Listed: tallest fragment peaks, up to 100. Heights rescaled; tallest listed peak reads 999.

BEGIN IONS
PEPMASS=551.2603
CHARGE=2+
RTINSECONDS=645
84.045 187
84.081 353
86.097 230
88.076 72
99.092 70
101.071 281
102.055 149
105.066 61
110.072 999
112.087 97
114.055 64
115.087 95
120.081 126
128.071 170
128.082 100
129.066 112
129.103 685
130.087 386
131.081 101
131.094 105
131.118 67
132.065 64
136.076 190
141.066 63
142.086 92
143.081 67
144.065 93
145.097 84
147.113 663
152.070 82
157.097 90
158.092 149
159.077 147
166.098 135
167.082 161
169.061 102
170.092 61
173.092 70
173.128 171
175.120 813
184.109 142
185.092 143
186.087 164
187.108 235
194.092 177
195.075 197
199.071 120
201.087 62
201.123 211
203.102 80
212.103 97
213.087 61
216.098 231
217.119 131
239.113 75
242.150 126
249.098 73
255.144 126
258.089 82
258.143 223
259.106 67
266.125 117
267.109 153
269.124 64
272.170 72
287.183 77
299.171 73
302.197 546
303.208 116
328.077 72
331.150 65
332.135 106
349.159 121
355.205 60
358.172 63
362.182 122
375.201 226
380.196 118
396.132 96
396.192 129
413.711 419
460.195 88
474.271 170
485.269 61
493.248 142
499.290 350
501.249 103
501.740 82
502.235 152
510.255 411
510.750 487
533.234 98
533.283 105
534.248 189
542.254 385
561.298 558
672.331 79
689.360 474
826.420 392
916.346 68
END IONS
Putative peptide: QM(+15.99)HQSVAER
How sure: 0.99
Modifications: oxidation on M2
Explained intensity: 32%
Bond coverage: 6 of 8
Measured neutral mass: 1100.506 Da
Residues whose order the peaks leave open: Q1-M2, A7-E8
Identified fragments: 110.07 = imm H, 175.12 = y1, 561.30 = y5, 689.36 = y6, 413.71 = y7^2, 826.42 = y7, 542.25 = prec-H2O^2, 101.07 = a1, 375.20 = y3, 84.05 = imm E-H2O, 474.27 = y4, 102.06 = imm E, 158.09 = y1-NH3, 112.09 = imm R-NH3, 212.10 = b2-CH4SO, 396.13 = b3-NH3, 258.09 = b2-H2O, 672.33 = y6-NH3, 358.17 = y3-NH3

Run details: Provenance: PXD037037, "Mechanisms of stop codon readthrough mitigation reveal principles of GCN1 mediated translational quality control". Species listed for the study: Caenorhabditis elegans and Homo sapiens. Enzymatic digestion was performed using trypsin. The instrument in this experiment was Q Exactive HF; ions were fragmented by HCD.